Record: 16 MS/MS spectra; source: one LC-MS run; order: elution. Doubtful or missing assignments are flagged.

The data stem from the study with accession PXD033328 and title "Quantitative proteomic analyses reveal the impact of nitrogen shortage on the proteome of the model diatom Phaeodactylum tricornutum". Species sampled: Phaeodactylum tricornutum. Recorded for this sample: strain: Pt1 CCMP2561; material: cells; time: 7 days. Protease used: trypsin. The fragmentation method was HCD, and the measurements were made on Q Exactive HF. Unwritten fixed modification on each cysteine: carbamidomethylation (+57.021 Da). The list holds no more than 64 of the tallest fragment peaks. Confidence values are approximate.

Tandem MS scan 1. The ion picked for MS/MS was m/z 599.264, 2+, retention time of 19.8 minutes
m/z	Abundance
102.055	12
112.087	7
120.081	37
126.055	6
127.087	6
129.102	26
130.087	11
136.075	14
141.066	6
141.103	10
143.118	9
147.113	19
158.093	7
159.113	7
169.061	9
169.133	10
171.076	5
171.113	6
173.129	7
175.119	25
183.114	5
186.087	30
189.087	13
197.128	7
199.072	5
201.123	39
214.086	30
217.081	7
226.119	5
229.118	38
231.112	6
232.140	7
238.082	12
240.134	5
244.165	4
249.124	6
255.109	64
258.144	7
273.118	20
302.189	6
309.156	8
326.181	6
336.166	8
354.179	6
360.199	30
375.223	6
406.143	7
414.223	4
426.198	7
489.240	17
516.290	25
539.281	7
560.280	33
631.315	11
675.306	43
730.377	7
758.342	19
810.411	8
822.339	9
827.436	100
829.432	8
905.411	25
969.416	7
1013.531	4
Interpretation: VEFM(ox)DAEGAGR (high)
Calculated mass: 1196.5132 Da; Protein match: 40S ribosomal protein S28 (PTTT1_LOCUS34572, A0A8J9X957); Species: Phaeodactylum tricornutum; Observed mass: 1196.513 Da; Residues the ladder does not order: V1-E2, G8-A9
Peak assignments: 102.055 [E immonium], 112.087 [R-NH3 immonium], 120.081 [F immonium], 158.093 [y1-NH3], 175.119 [y1], 201.123 [a2], 229.118 [b2], 232.140 [y2], 360.199 [y4], 489.240 [y5], 560.280 [y6], 675.306 [y7], 758.342 [y8-CH4SO], 822.339 [y8], 905.411 [y9-CH4SO], 969.416 [y9]
Further peaks fit a co-eluting peptide: ANSVPVDNINR (2+), giving 186.087 [b2], 273.118 [b3], 516.290 [y4], 631.315 [y5], 827.436 [y7], 1013.531 [y9]

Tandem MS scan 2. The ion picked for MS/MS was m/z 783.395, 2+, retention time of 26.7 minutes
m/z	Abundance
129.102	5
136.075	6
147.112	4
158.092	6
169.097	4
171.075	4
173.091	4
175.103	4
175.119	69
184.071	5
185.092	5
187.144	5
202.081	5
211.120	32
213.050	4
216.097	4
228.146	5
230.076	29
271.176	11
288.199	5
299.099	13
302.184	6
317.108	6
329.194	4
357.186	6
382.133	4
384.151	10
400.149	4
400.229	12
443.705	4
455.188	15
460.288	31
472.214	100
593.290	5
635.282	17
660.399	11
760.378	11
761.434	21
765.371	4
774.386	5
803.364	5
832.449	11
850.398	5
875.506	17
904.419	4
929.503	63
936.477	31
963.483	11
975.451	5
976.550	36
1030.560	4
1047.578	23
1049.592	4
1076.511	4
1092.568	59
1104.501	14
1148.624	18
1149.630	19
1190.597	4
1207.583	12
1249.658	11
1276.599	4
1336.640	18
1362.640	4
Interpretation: NDSTTATNTSATILR (high)
Calculated mass: 1564.7693 Da; Protein match: EF-hand domain-containing protein (PTTT1_LOCUS5590, A0A8J9S0D0); Species: Phaeodactylum tricornutum; Observed mass: 1564.775 Da; Residues the ladder does not order: N1-D2, N8-T9, S10-I13
Peak assignments: 158.092 [y1-NH3], 175.119 [y1], 202.081 [a2], 213.050 [b2-NH3], 230.076 [b2], 271.176 [y2-NH3], 288.199 [y2], 299.099 [b3-H2O], 317.108 [b3], 400.149 [b4-H2O], 660.399 [y6], 774.386 [parent-H2O²⁺], 875.506 [y8], 976.550 [y9], 1030.560 [y10-NH3], 1047.578 [y10], 1148.624 [y11], 1149.630 [y11 13C], 1249.658 [y12]

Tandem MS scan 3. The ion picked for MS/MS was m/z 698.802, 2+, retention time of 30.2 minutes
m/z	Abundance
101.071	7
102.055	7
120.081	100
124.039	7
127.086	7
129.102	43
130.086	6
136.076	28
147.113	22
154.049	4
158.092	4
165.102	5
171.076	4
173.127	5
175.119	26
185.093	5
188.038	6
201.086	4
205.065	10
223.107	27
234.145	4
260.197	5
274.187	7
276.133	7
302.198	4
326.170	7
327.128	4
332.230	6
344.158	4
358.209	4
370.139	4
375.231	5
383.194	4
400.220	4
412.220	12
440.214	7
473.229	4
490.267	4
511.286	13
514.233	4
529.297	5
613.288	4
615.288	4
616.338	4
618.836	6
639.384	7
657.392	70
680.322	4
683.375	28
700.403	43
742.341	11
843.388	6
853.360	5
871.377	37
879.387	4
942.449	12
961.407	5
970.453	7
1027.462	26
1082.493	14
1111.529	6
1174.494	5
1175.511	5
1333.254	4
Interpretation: RPTEEEEVGM(ox)FG (fairly high)
Calculated mass: 1395.5976 Da; Protein match: Clp R domain-containing protein (PHATR_25856, B5Y5I5); Species: Phaeodactylum tricornutum; Observed mass: 1395.589 Da; Residues the ladder does not order: R1-E5, F11-G12
Peak assignments: 102.055 [E immonium], 120.081 [F immonium], 223.107 [y2], 370.139 [y3], 514.233 [b9²⁺], 613.288 [b5], 742.341 [b6], 853.360 [b7-H2O], 871.377 [b7], 942.449 [a8], 970.453 [b8], 1027.462 [b9], 1174.494 [b10]

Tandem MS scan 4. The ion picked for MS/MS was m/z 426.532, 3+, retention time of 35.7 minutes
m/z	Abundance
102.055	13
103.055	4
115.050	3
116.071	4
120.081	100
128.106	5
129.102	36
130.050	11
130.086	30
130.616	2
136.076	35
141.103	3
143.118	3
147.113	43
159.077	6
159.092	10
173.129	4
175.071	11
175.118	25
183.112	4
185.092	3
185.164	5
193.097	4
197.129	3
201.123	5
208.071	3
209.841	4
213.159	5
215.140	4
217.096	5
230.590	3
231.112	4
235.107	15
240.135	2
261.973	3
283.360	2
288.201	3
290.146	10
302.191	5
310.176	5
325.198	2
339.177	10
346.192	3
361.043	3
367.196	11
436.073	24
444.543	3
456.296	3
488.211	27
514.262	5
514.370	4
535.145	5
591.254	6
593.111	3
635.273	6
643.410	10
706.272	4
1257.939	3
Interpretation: SREDFEFGYK (high)
Calculated mass: 1276.5724 Da; Protein match: Uncharacterized protein (PHATRDRAFT_50051, B7GCR7); Species: Phaeodactylum tricornutum; Observed mass: 1276.574 Da; Residues the ladder does not order: S1-D4
Peak assignments: 102.055 [E immonium], 120.081 [F immonium], 129.102 [y1-H2O], 130.086 [y1-NH3], 136.076 [Y immonium], 147.113 [y1], 310.176 [y2], 367.196 [y3], 488.211 [b4], 514.262 [y4], 635.273 [b5]

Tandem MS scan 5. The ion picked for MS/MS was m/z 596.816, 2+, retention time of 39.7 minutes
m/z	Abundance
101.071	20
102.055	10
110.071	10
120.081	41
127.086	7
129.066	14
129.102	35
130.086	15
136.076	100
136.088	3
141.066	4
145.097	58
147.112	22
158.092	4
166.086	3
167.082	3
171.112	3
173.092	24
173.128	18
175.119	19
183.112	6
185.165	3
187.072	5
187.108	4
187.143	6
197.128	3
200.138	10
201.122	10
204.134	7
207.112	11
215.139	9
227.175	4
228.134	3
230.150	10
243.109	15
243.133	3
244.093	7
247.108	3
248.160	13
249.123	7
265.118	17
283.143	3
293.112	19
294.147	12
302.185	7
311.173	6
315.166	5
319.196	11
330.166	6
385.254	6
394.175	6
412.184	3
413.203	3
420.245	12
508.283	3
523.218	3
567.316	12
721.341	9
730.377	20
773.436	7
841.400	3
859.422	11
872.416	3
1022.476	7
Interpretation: GANITLDTIM(ox)K (fairly high)
Calculated mass: 1191.6169 Da; Observed mass: 1191.617 Da; Residues the ladder does not order: G1-A2, I4-D7, T8-I9
Peak assignments: 101.071 [a2], 129.066 [b2], 129.102 [y1-H2O], 130.086 [y1-NH3], 147.112 [y1], 230.150 [y2-CH4SO], 243.109 [b3], 294.147 [y2], 508.283 [y4], 773.436 [y7-CH4SO]
Further peaks fit a co-eluting peptide: TAYEYFTATK (2+), giving 173.092 [b2], 248.160 [y2], 319.196 [y3], 420.245 [y4], 567.316 [y5], 730.377 [y6], 859.422 [y7], 1022.476 [y8]

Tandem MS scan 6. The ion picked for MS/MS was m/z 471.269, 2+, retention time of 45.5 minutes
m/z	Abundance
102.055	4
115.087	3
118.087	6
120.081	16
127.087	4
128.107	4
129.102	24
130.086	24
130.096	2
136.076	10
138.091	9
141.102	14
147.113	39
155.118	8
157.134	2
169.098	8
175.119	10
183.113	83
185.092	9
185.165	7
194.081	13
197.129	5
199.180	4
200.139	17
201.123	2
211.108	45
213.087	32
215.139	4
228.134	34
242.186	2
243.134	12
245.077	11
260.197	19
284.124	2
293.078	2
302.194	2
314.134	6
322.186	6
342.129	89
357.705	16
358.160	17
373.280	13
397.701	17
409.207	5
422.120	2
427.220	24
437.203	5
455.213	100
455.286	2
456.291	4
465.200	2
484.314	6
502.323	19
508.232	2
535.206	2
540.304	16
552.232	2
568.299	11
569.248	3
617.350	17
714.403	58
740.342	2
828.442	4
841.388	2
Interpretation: LNPDELIK (high)
Calculated mass: 940.5229 Da; Protein match: Uncharacterized protein (PTTT1_LOCUS43902, A0A8J9SF46); Species: Phaeodactylum tricornutum; Observed mass: 940.523 Da; Residues the ladder does not order: none
Peak assignments: 102.055 [E immonium], 129.102 [y1-H2O], 130.086 [y1-NH3], 147.113 [y1], 200.139 [a2], 211.108 [b2-NH3], 228.134 [b2], 242.186 [y2-H2O], 260.197 [y2], 342.129 [PDE internal], 357.705 [y6²⁺], 358.160 [DEL internal], 373.280 [y3], 455.213 [PDEL internal], 484.314 [y4-H2O], 502.323 [y4], 552.232 [b5-NH3], 568.299 [PDELI internal], 617.350 [y5], 714.403 [y6], 828.442 [y7]

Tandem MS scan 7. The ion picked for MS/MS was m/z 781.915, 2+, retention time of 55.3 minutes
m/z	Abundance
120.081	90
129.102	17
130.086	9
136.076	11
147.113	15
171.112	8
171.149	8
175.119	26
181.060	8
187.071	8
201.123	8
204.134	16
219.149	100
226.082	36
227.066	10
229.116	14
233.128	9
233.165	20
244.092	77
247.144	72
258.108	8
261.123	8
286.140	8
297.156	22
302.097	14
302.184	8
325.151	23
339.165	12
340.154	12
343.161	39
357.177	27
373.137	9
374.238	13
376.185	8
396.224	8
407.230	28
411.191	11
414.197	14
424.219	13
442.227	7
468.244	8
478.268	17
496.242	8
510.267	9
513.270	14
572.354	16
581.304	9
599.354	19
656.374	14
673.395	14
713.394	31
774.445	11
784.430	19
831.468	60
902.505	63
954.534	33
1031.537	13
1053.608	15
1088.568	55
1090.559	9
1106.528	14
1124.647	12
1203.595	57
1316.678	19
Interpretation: VFIDGEAGTTGLQVR (high)
Calculated mass: 1561.8100 Da; Protein match: Uncharacterized protein (PTTT1_LOCUS6797, A0A8J9SZC6); Species: Phaeodactylum tricornutum; Observed mass: 1561.815 Da; Residues the ladder does not order: V1-F2, G5-E6, G11-V14
Peak assignments: 120.081 [F immonium], 171.112 [GL internal], 175.119 [y1], 187.071 [GE internal], 201.123 [ID-CO internal], 219.149 [a2], 229.116 [ID internal], 247.144 [b2], 258.108 [GEA internal], 286.140 [IDG internal], 302.097 [DGE internal], 373.137 [DGEA internal], 376.185 [FID internal], 407.230 [y8-H2O²⁺], 572.354 [y5], 656.374 [y6-NH3], 673.395 [y6], 774.445 [y7], 831.468 [y8], 902.505 [y9], 1088.568 [y11], 1203.595 [y12], 1316.678 [y13]

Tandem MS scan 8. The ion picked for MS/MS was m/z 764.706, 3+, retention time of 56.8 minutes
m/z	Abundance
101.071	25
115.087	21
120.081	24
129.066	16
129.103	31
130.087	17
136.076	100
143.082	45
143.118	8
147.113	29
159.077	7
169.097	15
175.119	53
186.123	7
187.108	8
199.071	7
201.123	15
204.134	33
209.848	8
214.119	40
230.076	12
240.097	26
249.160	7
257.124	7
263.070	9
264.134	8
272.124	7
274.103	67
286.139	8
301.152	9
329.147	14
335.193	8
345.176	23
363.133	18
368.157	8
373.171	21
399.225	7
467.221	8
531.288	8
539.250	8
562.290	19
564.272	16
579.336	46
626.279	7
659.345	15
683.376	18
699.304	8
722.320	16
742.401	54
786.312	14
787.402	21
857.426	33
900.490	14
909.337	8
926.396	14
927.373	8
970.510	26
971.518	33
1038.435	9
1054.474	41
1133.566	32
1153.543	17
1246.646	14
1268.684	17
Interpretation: M(ox)SQYQADSPPSLALQQQIDR (fairly high)
Calculated mass: 2291.0852 Da; Observed mass: 2291.096 Da; Residues the ladder does not order: M1-Q3, Y4-S8, P10-L12, Q17-D19
Peak assignments: 101.071 [Q immonium], 136.076 [Y immonium], 175.119 [y1], 274.103 [ADS internal], 363.133 [b3], 531.288 [y4], 659.345 [y5], 683.376 [y12²⁺], 787.402 [y6], 900.490 [y7], 909.337 [b8-H2O], 971.518 [y8], 1268.684 [y11]
Further peaks fit a co-eluting peptide: QQQSGSTEQALYIDYPGLHR (3+), giving 257.124 [b2], 579.336 [y5], 742.401 [y6], 857.426 [y7], 970.510 [y8], 1133.566 [y9]

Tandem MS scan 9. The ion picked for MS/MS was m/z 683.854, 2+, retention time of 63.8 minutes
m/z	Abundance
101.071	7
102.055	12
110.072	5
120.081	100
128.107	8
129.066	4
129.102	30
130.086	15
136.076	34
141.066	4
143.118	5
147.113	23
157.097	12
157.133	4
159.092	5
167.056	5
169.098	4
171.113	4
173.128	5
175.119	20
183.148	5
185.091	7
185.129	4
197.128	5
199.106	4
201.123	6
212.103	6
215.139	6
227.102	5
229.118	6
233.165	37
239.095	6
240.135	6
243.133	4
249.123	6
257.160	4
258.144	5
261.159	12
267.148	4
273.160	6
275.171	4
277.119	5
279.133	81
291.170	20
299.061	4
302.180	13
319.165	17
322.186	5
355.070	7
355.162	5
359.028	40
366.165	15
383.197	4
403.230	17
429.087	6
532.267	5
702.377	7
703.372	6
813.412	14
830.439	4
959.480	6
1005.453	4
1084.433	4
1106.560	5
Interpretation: LFFEQGLEGAQK (high)
Calculated mass: 1365.6929 Da; Protein match: Violaxanthin deepoxidase (VDE, B7FUR6); Species: Phaeodactylum tricornutum; Observed mass: 1365.693 Da; Residues the ladder does not order: L1-F2, G6-L7, G9-A10
Peak assignments: 101.071 [Q immonium], 102.055 [E immonium], 120.081 [F immonium], 129.102 [y1-H2O], 130.086 [y1-NH3], 147.113 [y1], 233.165 [a2], 257.160 [y2-H2O], 258.144 [y2-NH3], 261.159 [b2], 275.171 [y2], 403.230 [y4], 532.267 [y5], 702.377 [y7], 813.412 [y8-NH3], 830.439 [y8], 959.480 [y9]

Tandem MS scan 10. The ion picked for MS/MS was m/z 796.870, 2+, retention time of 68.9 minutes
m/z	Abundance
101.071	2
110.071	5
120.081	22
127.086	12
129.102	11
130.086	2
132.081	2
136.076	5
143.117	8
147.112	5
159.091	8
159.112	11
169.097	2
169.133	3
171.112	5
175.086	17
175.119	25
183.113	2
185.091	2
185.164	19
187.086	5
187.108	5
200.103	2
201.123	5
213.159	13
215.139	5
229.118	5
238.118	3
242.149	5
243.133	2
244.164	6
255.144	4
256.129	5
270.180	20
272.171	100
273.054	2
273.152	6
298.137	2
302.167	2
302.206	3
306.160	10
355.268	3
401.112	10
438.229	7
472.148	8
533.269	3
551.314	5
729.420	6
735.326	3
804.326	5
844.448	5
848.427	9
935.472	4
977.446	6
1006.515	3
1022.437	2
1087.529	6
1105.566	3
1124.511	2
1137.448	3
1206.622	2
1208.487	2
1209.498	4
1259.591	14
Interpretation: FWGDNEDAQLLER (fairly high)
Calculated mass: 1591.7267 Da; Observed mass: 1591.725 Da; Residues the ladder does not order: F1-W2, G3-D4, N5-E6, A8-E12
Peak assignments: 101.071 [Q immonium], 120.081 [F immonium], 159.091 [W immonium], 175.119 [y1], 306.160 [a2], 729.420 [y6], 844.448 [y7], 1087.529 [y9], 1259.591 [y11]

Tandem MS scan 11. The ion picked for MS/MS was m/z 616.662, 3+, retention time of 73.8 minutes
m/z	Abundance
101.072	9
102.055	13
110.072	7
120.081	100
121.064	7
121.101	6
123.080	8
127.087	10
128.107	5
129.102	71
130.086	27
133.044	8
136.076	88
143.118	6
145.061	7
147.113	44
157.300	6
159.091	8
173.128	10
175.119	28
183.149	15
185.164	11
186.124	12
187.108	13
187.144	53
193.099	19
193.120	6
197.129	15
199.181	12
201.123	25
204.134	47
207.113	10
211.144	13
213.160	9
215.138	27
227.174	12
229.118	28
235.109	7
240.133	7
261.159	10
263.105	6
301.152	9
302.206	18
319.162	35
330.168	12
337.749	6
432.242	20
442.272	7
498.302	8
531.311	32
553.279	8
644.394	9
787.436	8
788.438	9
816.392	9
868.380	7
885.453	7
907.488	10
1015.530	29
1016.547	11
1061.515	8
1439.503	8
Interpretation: AKQTVEIDGDFLVLDGK (fairly high)
Calculated mass: 1846.9676 Da; Protein match: Glyceraldehyde-3-phosphate dehydrogenase (GapC1, Q9M7R4); Species: Phaeodactylum tricornutum; Observed mass: 1846.964 Da; Residues the ladder does not order: A1-D8, G9-F11
Peak assignments: 101.072 [Q immonium], 102.055 [E immonium], 120.081 [F immonium], 129.102 [y1-H2O], 130.086 [y1-NH3], 147.113 [y1], 186.124 [y2-H2O], 187.108 [y2-NH3], 204.134 [y2], 301.152 [y3-H2O], 319.162 [y3], 432.242 [y4], 531.311 [y5], 644.394 [y6], 816.392 [y15-NH3²⁺], 885.453 [b8], 1061.515 [y10-NH3]

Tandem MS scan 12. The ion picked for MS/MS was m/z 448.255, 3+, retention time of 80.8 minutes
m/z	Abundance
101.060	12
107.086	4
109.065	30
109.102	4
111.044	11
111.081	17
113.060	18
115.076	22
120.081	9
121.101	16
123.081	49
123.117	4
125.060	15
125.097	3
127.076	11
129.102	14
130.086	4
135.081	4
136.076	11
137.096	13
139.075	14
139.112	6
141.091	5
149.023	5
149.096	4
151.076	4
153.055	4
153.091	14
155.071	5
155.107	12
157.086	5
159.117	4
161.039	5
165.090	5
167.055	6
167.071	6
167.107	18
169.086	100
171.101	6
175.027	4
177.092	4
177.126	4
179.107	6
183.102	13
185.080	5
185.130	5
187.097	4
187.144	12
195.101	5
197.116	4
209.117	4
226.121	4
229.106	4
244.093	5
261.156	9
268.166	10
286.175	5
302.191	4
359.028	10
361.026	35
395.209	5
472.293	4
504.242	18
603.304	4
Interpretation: LATIIDIVDQNK (fairly high)
Calculated mass: 1341.7504 Da; Protein match: Large ribosomal subunit protein eL14 domain-containing protein (PTTT1_LOCUS45614, A0A8J9SEM6); Species: Phaeodactylum tricornutum; Observed mass: 1341.743 Da; Residues the ladder does not order: L1-A2, I4-I7, D9-Q10, N11-K12
Peak assignments: 129.102 [y1-H2O], 130.086 [y1-NH3], 185.130 [b2], 261.156 [y2], 268.166 [b3-H2O], 286.175 [b3], 504.242 [y4], 603.304 [y5]

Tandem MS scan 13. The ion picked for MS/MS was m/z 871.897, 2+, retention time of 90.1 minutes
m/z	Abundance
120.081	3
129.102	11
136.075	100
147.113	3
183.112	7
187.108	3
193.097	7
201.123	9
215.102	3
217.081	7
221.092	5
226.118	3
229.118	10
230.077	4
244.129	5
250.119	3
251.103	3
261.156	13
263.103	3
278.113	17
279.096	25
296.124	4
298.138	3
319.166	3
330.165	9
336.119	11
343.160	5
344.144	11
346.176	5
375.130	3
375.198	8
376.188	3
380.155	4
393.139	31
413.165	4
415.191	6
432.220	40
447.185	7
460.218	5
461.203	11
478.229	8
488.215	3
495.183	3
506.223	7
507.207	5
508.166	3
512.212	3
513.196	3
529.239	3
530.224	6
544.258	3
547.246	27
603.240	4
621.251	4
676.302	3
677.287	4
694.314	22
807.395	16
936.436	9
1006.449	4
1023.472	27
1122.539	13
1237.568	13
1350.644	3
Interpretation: GGYDLDVSELFDGNNK (high)
Calculated mass: 1741.7795 Da; Observed mass: 1741.779 Da; Residues the ladder does not order: G1-Y3
Peak assignments: 120.081 [F immonium], 129.102 [y1-H2O], 136.075 [Y immonium], 147.113 [y1], 187.108 [VS internal], 193.097 [GY-CO internal], 201.123 [DL-CO internal], 215.102 [DV internal], 217.081 [SE internal], 221.092 [GY internal], 229.118 [DL internal], 244.129 [y2-NH3], 250.119 [a3], 251.103 [YD-CO internal], 261.156 [y2], 263.103 [FD internal], 278.113 [b3], 279.096 [YD internal], 330.165 [SEL internal], 336.119 [GYD internal], 344.144 [DLD internal], 375.130 [b4-H2O], 375.198 [y3], 376.188 [LFD internal], 393.139 [b4], 415.191 [y4-NH3], 432.220 [y4], 478.229 [a5], 488.215 [b5-H2O], 506.223 [b5], 507.207 [YDLD internal], 529.239 [y5-H2O], 530.224 [y5-NH3], 547.246 [y5], 603.240 [b6-H2O], 621.251 [b6], 676.302 [y6-H2O], 677.287 [y6-NH3], 694.314 [y6], 807.395 [y7], 936.436 [y8], 1006.449 [y9-NH3], 1023.472 [y9], 1122.539 [y10], 1237.568 [y11], 1350.644 [y12]

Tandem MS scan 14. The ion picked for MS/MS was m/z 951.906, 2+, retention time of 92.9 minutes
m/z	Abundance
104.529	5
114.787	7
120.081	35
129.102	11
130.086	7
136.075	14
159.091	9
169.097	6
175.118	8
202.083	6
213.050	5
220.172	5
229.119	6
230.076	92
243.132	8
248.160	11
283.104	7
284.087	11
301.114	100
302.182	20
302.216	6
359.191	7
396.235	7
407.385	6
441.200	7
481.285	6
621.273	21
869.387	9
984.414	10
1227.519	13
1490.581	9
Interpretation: NDAIDFGWDTFDEETK (fairly high)
Calculated mass: 1901.7956 Da; Protein match: Uncharacterized protein (PTTT1_LOCUS15334, A0A8J9T9Z0); Species: Phaeodactylum tricornutum; Observed mass: 1901.797 Da; Residues the ladder does not order: N1-D2, I4-F6, G7-W8, T10-F11, D12-E14, T15-K16
Peak assignments: 120.081 [F immonium], 129.102 [y1-H2O], 130.086 [y1-NH3], 159.091 [W immonium], 202.083 [a2], 213.050 [b2-NH3], 229.119 [ID internal], 230.076 [b2], 248.160 [y2], 283.104 [b3-H2O], 284.087 [b3-NH3], 301.114 [b3], 359.191 [y3-H2O], 621.273 [y5], 869.387 [y7], 984.414 [y8], 1227.519 [y10]

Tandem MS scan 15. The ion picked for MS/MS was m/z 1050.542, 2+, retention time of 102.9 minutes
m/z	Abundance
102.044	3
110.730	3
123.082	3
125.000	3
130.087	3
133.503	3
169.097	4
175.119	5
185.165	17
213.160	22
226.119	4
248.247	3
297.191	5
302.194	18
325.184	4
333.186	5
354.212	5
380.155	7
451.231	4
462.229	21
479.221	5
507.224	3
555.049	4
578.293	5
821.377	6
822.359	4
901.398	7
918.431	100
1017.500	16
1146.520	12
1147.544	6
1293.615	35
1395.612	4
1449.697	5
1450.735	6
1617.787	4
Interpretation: IVVNGPAGVFEVPPFDEGTR (high)
Calculated mass: 2099.0688 Da; Protein match: Phosphoglycerate kinase (PTTT1_LOCUS21198, A0A8J9S5R0); Species: Phaeodactylum tricornutum; Observed mass: 2099.069 Da; Residues the ladder does not order: I1-V2, V3-G5, P6-A7, G8-V9, F10-E11, P14-D16, G18-T19
Peak assignments: 169.097 [PA internal], 175.119 [y1], 185.165 [a2], 213.160 [b2], 226.119 [GPA internal], 325.184 [PAGV internal], 333.186 [y3], 462.229 [y4], 821.377 [y7], 901.398 [y8-NH3], 918.431 [y8], 1017.500 [y9], 1293.615 [y11], 1449.697 [y13], 1617.787 [y15]

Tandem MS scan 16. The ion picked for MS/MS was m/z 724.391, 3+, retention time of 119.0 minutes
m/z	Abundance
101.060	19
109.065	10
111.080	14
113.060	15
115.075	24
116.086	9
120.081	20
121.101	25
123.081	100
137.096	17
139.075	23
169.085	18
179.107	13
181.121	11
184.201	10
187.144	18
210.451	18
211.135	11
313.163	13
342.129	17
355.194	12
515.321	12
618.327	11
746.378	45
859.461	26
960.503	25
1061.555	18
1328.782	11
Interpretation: TGTLVAPEDLLTTLETNVAGR (low)
Observed mass: 2170.151 Da
Peak assignments: 342.129 [PED internal], 355.194 [b4-H2O], 746.378 [y7], 859.461 [y8], 960.503 [y9], 1061.555 [y10]